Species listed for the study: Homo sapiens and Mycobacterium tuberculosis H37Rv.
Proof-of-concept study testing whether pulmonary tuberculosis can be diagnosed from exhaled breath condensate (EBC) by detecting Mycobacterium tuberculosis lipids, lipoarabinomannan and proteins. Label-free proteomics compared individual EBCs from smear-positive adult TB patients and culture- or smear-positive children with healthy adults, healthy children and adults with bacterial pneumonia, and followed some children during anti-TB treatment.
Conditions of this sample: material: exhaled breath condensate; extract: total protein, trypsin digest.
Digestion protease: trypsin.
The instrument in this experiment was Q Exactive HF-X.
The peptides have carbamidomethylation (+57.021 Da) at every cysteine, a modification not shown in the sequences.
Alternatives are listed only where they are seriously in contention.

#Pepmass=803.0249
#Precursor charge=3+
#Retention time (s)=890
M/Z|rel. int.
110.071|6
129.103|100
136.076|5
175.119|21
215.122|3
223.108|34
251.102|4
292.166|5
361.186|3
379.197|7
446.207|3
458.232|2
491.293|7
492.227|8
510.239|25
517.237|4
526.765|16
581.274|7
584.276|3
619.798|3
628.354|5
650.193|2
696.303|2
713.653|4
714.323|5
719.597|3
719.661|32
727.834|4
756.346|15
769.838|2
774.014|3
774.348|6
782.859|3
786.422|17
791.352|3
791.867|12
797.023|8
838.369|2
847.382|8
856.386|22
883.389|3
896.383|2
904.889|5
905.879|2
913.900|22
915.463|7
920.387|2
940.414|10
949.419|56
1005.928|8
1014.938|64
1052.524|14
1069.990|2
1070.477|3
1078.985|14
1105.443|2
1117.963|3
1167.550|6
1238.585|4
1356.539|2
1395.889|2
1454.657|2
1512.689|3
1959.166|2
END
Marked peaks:
* 1014.938 = y_19(2+)
* 949.419 = y_18(2+)
* 223.108 = a_2
* 719.661 = y_20(3+)
* 510.239 = b_4
* 856.386 = y_16(2+)
* 913.900 = y_17(2+)
* 175.119 = y_1
* 786.422 = y_7
* 526.765 = y_9(2+)
* 756.346 = y_14(2+)
* 1078.985 = y_20(2+)
* 1052.524 = y_9
* 791.867 = y_15(2+)
* 940.414 = y_18-H2O(2+)
* 797.023 = precursor-H2O(3+)
* 1005.928 = y_19-H2O(2+)
* 847.382 = y_16-H2O(2+)
* 492.227 = b_4-H2O
* 915.463 = y_8
* 581.274 = b_5
* 379.197 = b_3
* 491.293 = y_4
* 110.071 = imm H
* 774.348 = y_21(3+)+i
* 1167.550 = y_10
* 904.889 = y_17-H2O(2+)
* 292.166 = internal-YK
* 628.354 = y_5
* 136.076 = imm Y
* 727.834 = y_13(2+)
* 251.102 = b_2
* 1238.585 = y_11
* 774.014 = y_21(3+)
* 619.798 = y_11(2+)
* 782.859 = y_15-H2O(2+)
* 446.207 = internal-KMAD
* 1070.477 = y_20-NH3(2+)
* 584.276 = y_10(2+)
* 361.186 = b_3-H2O
* 1454.657 = y_13
* 696.303 = b_6
* 1069.990 = y_20-H2O(2+)
* 458.232 = y_8(2+)
* 896.383 = b_8
ID: SYKMADEAGSEADHEGTHSTKR
Probability: 99%
Modified residues: none | Calculated mass: 2406.0506 Da | Mass error: +0.9 ppm | Intensity explained: 78% | Bond coverage: 17 of 21 | Protein: Fibrinogen alpha chain (FGA, P02671) | Location: 600-621 | Species: Homo sapiens | Observed mass: 2406.053 Da